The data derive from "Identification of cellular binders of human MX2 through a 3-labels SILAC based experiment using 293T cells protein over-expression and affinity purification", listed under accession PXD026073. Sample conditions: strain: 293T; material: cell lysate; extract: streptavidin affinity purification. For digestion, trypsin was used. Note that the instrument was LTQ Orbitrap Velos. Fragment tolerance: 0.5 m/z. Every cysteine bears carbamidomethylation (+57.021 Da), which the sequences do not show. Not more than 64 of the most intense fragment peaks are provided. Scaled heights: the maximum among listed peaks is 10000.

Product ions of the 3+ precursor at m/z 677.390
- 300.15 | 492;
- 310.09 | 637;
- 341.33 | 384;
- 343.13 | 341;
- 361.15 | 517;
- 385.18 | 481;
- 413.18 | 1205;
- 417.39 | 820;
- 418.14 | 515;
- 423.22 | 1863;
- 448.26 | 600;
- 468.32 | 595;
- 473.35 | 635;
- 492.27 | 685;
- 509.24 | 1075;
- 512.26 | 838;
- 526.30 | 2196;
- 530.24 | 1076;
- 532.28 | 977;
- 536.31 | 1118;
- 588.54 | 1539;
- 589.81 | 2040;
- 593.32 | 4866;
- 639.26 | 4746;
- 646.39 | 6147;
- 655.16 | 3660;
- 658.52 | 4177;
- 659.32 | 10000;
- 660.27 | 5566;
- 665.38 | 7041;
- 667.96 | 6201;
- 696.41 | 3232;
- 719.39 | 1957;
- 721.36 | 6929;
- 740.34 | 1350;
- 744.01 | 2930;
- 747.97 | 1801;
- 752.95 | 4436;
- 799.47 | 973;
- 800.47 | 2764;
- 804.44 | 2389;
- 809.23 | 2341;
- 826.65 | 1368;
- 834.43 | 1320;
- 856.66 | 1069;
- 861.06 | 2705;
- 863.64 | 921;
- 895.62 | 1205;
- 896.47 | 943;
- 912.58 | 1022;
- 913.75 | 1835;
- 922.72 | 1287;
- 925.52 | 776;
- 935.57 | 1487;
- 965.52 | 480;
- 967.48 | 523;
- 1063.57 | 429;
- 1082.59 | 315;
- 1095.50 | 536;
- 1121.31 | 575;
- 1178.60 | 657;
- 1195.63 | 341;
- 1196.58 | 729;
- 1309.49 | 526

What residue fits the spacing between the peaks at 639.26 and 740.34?
The gap amounts to 101.08; the matching residue is threonine (T) at residue mass 101.05.

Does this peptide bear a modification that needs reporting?
Yes, list a heavy SILAC label on R18.

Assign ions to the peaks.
[(310.09, "y2 +ER(+6)"), (423.22, "y3 +L"), (536.31, "y4 +I"), (593.32, "y5 +G"), (721.36, "y6 +Q"), (361.15, "y6^2"), (834.43, "y7 +I"), (935.57, "y8 +T"), (468.32, "y8^2"), (1063.57, "y9 +Q"), (532.28, "y9^2"), (696.41, "y12^2 +TNL"), (752.95, "y13^2 +L"), (300.15, "b3 +GQN"), (413.18, "b4 +L"), (526.30, "b5 +L"), (639.26, "b6 +L"), (740.34, "b7 +T"), (967.48, "b9 +NL"), (1095.50, "b10 +Q"), (1196.58, "b11 +T"), (655.16, "b12^2 +I"), (719.39, "b13^2 +Q"), (747.97, "b14^2 +G"), (804.44, "b15^2 +I"), (861.06, "b16^2 +L"), (925.52, "b17^2 +E"), (744.01, "y13-H2O^2"), (800.47, "y14-H2O^2"), (509.24, "b5-NH3"), (1178.60, "b11-H2O"), (589.81, "b11-H2O^2"), (385.18, "a4")]

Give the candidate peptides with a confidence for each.
GQNLLLTNLQTIQGILER(+6)
Est. probability: 90%